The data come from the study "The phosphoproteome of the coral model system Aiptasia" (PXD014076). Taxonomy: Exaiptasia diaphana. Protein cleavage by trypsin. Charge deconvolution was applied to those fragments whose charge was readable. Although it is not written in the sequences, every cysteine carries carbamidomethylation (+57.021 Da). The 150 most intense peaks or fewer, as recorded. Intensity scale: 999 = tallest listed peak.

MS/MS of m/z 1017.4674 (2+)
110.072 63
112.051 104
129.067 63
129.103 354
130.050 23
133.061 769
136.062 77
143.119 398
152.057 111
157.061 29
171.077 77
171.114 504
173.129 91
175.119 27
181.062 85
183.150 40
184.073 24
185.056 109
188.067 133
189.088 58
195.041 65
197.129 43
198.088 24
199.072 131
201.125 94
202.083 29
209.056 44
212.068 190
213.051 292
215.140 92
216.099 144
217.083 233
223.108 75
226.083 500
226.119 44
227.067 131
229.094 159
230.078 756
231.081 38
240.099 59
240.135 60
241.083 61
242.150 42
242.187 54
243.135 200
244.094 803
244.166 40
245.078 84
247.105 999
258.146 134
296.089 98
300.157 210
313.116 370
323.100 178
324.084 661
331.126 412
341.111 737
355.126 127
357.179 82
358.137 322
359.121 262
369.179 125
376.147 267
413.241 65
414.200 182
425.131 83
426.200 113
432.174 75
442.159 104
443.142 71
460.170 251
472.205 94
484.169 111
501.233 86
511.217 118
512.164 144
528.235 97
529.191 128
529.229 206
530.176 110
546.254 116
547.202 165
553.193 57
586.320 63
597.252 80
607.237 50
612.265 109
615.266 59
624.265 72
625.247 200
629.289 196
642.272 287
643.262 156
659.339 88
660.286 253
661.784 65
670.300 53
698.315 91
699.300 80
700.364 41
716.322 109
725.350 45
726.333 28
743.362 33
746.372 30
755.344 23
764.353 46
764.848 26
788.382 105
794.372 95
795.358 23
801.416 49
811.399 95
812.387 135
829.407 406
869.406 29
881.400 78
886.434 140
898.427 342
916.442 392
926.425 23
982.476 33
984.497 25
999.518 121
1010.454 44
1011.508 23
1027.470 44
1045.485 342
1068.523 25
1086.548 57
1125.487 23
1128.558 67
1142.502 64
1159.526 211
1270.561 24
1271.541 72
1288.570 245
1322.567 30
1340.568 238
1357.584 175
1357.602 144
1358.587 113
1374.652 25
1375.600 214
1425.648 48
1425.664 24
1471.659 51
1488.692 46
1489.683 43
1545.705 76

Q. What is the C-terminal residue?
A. Asparagine, written N.

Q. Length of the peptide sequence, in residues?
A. Peptide length = 18 residues.

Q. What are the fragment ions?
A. 133.061 y1+ +N; 247.105 y2+ +N; 376.147 y3+ +E; 546.254 y5+ +GL; 659.339 y6+ +L; 746.372 y7+ +S; 1374.652 y12+; 217.083 b2+ +TD; 331.126 b3+ +N; 460.170 b4+ +E; 547.202 b5+ +S; 660.286 b6+ +L; 788.382 b7+ +K; 916.442 b8+ +Q; 1045.485 b9+ +E; 1159.526 b10+ +N; 1288.570 b11+ +E; 1375.600 b12+ +S; 1488.692 b13+ +L; 1545.705 b14+ +G; 229.094 y2-H2O+; 230.078 y2-NH3+; 358.137 y3-H2O+; 359.121 y3-NH3+; 472.205 y4-NH3+; 529.229 y5-NH3+; 199.072 b2-H2O+; 313.116 b3-H2O+; 442.159 b4-H2O+; 443.142 b4-NH3+; 529.191 b5-H2O+; 530.176 b5-NH3+; 642.272 b6-H2O+; 643.262 b6-NH3+; 898.427 b8-H2O+; 1027.470 b9-H2O+; 1142.502 b10-NH3+; 1270.561 b11-H2O+; 1271.541 b11-NH3+; 1357.584 b12-H2O+; 1471.659 b13-NH3+; 764.353 b14-H2O++; 189.088 a2+; 432.174 a4+; 143.119 internal LG-CO; 171.114 internal LG; 173.129 internal SL-CO; 201.125 internal SL; 215.140 internal LE-CO; 216.099 internal NE-CO; 226.083 internal NE-H2O; 240.135 internal SLG-H2O; 242.187 internal LK; 243.135 internal LE; 244.094 internal NE; 258.146 internal SLG; 300.157 internal GLE; 357.179 internal LEN; 413.241 internal LGLE; 414.200 internal GLEN; 231.081 y2-NH3+ isotope; 764.848 b14-H2O++ isotope; 1358.587 b12-H2O+ isotope; 1489.683 b13+ isotope

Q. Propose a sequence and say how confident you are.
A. TDNESLKQENESLGLENN - 0.99

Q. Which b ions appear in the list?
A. b2, b3, b4, b5, b6, b7, b8, b9, b10, b11, b12, b13 and b14.